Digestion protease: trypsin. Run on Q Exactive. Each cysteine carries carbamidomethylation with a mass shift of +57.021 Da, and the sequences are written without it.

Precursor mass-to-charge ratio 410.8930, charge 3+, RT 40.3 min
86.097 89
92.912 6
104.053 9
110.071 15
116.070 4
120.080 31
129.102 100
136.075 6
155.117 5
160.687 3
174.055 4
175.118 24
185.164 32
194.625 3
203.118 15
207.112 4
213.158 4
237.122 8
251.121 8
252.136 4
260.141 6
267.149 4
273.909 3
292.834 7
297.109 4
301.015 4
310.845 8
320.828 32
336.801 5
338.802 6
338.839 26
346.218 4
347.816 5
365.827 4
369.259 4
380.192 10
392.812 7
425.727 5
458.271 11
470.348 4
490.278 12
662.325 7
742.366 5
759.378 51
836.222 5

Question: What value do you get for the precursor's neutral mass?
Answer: The calculation (m/z − 1.00728) × 3 returns 1229.657 Da.

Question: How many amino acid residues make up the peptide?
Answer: 11 residues long.

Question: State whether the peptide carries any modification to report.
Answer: No, there is none to report.

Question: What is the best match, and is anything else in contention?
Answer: LVMKPGDALMR (99%)

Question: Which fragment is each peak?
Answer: y1 175.118 | y4 490.278 | y6 662.325 | y7 759.378 | y7++ 380.192 | b2 213.158 | a2 185.164 | imm(L/I) 86.097 | imm(M) 104.053

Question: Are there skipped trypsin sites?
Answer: No missed sites.

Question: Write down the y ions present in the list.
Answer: y1, y4, y6 and y7.

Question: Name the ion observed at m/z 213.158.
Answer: The annotation at m/z 213.158 is b2, which stands for the first 2 residues (LV), charge 1+.